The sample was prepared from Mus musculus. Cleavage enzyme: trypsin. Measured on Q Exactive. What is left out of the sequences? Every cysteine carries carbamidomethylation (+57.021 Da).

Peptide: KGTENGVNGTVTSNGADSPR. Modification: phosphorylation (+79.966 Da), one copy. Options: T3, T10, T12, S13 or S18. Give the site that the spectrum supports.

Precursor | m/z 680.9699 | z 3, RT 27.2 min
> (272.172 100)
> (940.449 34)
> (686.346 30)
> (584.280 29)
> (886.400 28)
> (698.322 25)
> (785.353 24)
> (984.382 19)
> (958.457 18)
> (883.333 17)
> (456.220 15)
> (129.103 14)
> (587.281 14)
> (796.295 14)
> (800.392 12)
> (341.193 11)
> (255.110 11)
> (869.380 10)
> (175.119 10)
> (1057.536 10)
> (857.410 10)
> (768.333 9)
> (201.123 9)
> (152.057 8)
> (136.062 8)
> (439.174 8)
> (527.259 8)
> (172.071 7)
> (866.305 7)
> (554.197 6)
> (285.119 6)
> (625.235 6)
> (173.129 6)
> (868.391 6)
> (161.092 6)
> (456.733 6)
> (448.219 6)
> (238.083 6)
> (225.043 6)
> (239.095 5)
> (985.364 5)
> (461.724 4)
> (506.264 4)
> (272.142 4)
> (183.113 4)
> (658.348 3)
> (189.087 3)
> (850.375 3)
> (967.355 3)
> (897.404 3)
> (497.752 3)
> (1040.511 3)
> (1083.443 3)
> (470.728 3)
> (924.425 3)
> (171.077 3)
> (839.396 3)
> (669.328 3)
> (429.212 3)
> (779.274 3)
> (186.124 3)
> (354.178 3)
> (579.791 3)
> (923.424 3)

y3 at 439.174, y4 at 554.197 and y7 at 796.295: consistent with S18, not with S13. The observation of y3 at 439.174, y7 at 796.295 and y8 at 883.333 is consistent with S18 and inconsistent with T12. y8 at 883.333, b10 at 958.457 and y9 at 984.382 will fit S18 but will not fit T10. S18 bears the modification, and the peptide is KGTENGVNGTVTSNGADS(ph)PR.

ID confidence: confident
Peak identities: 175.119 y1 +R | 272.172 y2 +P | 439.174 y3 +S(ph) | 554.197 y4 +D | 625.235 y5 +A | 796.295 y7 +NG | 883.333 y8 +S | 984.382 y9 +T | 1083.443 y10 +V | 186.124 b2 +KG | 587.281 b6 | 686.346 b7 +V | 800.392 b8 +N | 857.410 b9 +G | 429.212 b9++ | 958.457 b10 +T | 1057.536 b11 +V | 579.791 b12++ +T | 341.193 y3-H3PO4 | 456.220 y4-H3PO4 | 527.259 y5-H3PO4 | 584.280 y6-H3PO4 | 698.322 y7-H3PO4 | 779.274 y7-NH3 | 785.353 y8-H3PO4 | 866.305 y8-NH3 | 886.400 y9-H3PO4 | 967.355 y9-NH3 | 669.328 b7-NH3 | 839.396 b9-H2O | 940.449 b10-H2O | 470.728 b10-H2O++ | 1040.511 b11-NH3 | 658.348 a7 | 161.092 int TS-CO | 171.077 int TS-H2O | 172.071 int NG | 173.129 int TV-CO | 183.113 int TV-H2O | 189.087 int TS | 201.123 int TV